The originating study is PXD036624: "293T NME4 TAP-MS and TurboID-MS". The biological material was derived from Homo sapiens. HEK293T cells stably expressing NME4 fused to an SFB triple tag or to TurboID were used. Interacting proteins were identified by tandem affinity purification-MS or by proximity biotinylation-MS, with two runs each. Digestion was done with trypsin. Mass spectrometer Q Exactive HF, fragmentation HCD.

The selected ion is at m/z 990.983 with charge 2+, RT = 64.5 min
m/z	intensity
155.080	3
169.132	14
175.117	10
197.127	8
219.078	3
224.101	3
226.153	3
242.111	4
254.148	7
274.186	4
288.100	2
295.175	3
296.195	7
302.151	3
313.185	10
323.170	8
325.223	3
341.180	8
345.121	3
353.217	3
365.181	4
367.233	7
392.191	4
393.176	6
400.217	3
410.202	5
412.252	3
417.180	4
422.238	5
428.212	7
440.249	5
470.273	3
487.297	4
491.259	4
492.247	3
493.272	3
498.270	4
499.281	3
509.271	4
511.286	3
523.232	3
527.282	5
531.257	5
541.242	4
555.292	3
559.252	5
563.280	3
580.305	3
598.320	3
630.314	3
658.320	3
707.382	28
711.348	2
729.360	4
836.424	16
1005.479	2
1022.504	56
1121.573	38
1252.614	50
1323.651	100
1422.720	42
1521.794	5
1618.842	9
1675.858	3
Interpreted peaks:
m/z 175.117: y1 +R
m/z 274.186: y2 +V
m/z 487.297: y4 +NV
m/z 707.382: y6 +GY
m/z 836.424: y7 +E
m/z 1022.504: y8 +W
m/z 1121.573: y9 +V
m/z 1252.614: y10 +M
m/z 1323.651: y11 +A
m/z 1422.720: y12 +V
m/z 1521.794: y13 +V
m/z 1618.842: y14 +P
m/z 1675.858: y15 +G
m/z 219.078: b2 +MS
m/z 559.252: b6
m/z 658.320: b7 +V
m/z 729.360: b8 +A
m/z 470.273: y4-NH3
m/z 1005.479: y8-NH3
m/z 288.100: b3-H2O
m/z 345.121: b4-H2O
m/z 541.242: b6-H2O
m/z 711.348: b8-H2O
m/z 531.257: a6
m/z 155.080: int GP
m/z 169.132: int PV-CO
m/z 197.127: int PV
m/z 224.101: int SGP-H2O
m/z 242.111: int SGP
m/z 254.148: int GPV
m/z 296.195: int PVV
m/z 302.151: int VAM
m/z 313.185: int NVV
m/z 341.180: int SGPV
m/z 353.217: int GPVV
m/z 367.233: int PVVA
m/z 498.270: int PVVAM
Sequences that fit:
- MSSGPVVAMVWEGYNVVR | 0.99
Mods: none
Molecular formula: C88H137N23O25S2
Theoretical neutral mass: 1979.9597 Da
Share of listed intensity explained: 83%
Protein match: Nucleoside diphosphate kinase, mitochondrial (NME4, O00746)
Organism: Homo sapiens
Cleavage: one end was not made by the enzyme
Stretches of unproven order: M1-S2, G13-Y14, N15-V16